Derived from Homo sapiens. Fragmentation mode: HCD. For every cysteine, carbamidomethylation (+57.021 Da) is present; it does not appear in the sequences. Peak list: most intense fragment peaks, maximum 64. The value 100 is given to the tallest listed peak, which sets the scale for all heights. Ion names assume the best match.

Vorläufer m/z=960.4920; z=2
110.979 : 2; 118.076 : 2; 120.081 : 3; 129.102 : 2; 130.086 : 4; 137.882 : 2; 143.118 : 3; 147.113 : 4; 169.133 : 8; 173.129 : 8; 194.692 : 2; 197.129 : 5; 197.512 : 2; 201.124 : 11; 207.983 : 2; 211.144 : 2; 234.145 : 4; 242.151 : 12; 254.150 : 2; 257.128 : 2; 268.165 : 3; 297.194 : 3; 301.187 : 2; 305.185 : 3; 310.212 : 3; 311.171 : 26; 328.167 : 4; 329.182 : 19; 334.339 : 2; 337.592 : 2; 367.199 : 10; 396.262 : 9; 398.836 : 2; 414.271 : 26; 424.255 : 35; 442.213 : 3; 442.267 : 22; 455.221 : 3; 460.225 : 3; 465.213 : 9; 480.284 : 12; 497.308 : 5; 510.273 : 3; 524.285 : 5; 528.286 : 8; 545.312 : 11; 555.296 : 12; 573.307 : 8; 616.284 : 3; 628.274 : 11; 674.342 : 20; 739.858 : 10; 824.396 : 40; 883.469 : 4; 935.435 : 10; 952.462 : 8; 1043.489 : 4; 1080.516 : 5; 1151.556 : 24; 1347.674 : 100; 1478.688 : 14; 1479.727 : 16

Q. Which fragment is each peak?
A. [(147.11, "y1 +K"), (234.15, "y2 +S"), (305.19, "y3 +A"), (465.21, "y4 +C"), (628.27, "y5 +Y"), (824.40, "y7 +PV"), (952.46, "y8 +Q"), (1080.52, "y9 +Q"), (1151.56, "y10 +A"), (1347.67, "y12 +PV"), (674.34, "y12^2"), (739.86, "y13^2 +M"), (201.12, "b2 +SL"), (329.18, "b4 +AG"), (442.27, "b5 +L"), (573.31, "b6 +M"), (129.10, "y1-H2O"), (130.09, "y1-NH3"), (935.44, "y8-NH3"), (254.15, "b3-H2O"), (311.17, "b4-H2O"), (424.26, "b5-H2O"), (555.30, "b6-H2O"), (173.13, "a2"), (301.19, "a4"), (414.27, "a5"), (545.31, "a6"), (169.13, "internal PV-CO"), (197.13, "internal PV"), (242.15, "internal LAG"), (268.17, "internal PVA"), (328.17, "internal MPV"), (524.29, "internal PVAQQ")]

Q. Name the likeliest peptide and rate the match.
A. SLAGLMPVAQQPVYCASK
ID confidence: very strong

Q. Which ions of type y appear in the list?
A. y1, y2, y3, y4, y5, y7, y8, y9, y10, y12 and y13.

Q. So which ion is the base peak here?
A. Assignment for m/z 1347.674: y12, i.e. the last 12 residues (PVAQQPVYCASK), charge 1+.

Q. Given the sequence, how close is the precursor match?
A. Calculated m/z 960.4895 implies an error of +2.6 ppm.